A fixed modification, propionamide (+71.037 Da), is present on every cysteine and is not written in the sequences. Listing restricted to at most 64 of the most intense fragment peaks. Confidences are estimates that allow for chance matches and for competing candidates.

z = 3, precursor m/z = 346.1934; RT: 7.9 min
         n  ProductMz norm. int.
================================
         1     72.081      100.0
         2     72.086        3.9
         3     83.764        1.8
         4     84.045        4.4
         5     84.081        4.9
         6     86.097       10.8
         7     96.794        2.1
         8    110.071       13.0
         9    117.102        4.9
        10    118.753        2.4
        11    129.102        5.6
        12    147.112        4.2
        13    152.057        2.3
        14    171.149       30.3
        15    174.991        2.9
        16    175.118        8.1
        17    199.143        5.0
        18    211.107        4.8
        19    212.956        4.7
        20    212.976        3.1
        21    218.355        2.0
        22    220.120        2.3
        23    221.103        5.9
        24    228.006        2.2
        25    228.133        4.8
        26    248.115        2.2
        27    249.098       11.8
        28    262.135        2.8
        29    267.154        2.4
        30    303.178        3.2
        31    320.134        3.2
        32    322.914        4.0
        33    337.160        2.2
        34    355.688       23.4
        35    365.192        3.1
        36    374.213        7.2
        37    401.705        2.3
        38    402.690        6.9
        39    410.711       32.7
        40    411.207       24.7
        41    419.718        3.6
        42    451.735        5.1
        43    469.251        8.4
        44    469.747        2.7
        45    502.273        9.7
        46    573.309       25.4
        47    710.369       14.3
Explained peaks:
mz,ion
175.118,y1 +R
303.178,y2 +Q
374.213,y3 +A
502.273,y4 +Q
573.309,y5 +A
710.369,y6 +H
355.688,y6^2
419.718,y7^2 +Q
469.251,y8^2 +V
199.143,b2 +VV
411.207,y7-17^2
171.149,a2
228.133,internal VQ
337.160,internal QHA
365.192,internal VQH
72.081,immonium V
84.045,immonium Q-17
110.071,immonium H
Rank 1: VVQHAQAQR
Posterior probability: 0.99
PTMs: none
Molecular formula: C43H73N17O13
Bonds covered: 8 of 8
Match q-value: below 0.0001
From protein: Proline dehydrogenase (PRODH2, F1MZH9)
Protein's organism: Bos taurus
Observed mass: 1035.558 Da

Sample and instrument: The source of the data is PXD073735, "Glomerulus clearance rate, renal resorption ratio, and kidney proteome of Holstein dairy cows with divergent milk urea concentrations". Source organism: Bos taurus. For digestion, trypsin was used. MS/MS acquired on Q Exactive HF.